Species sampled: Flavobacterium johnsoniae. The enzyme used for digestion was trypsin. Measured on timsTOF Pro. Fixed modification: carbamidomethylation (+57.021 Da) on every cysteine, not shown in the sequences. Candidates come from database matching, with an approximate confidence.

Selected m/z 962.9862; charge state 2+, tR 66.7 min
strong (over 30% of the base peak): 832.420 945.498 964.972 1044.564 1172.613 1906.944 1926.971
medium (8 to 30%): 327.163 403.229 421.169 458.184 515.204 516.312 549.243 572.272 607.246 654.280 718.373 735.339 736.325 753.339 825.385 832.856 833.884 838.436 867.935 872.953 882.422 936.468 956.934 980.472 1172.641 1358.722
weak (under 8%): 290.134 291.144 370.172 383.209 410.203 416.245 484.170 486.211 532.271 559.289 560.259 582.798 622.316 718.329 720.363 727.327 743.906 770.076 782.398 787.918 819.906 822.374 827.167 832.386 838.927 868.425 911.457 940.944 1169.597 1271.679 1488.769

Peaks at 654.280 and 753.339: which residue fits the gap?
The two peaks differ by 99.059; this matches valine (V), residue mass 99.068.

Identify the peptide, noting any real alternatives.
YSTSQSVQVLNDSILDR
Confidence: almost certain, 99%

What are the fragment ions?
  403.229 y3
  421.169 b4-18
  516.312 y4
  654.280 b6
  718.373 y6
  735.339 b7-18
  736.325 b7-17
  743.906 y13^2+
  753.339 b7
  832.420 y7
  872.953 y16-17^2+
  945.498 y8
  980.472 b9
  1044.564 y9
  1172.641 y10
  1271.679 y11
  1358.722 y12

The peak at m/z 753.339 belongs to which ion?
For m/z 753.339, the assignment is b7: the first 7 residues (YSTSQSV), charge 1+.

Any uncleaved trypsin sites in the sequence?
No, none.

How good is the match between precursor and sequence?
Calculated m/z: 962.9842; error: +2.1 ppm.

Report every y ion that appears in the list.
y3, y4, y6, y7, y8, y9, y10, y11, y12 and y13.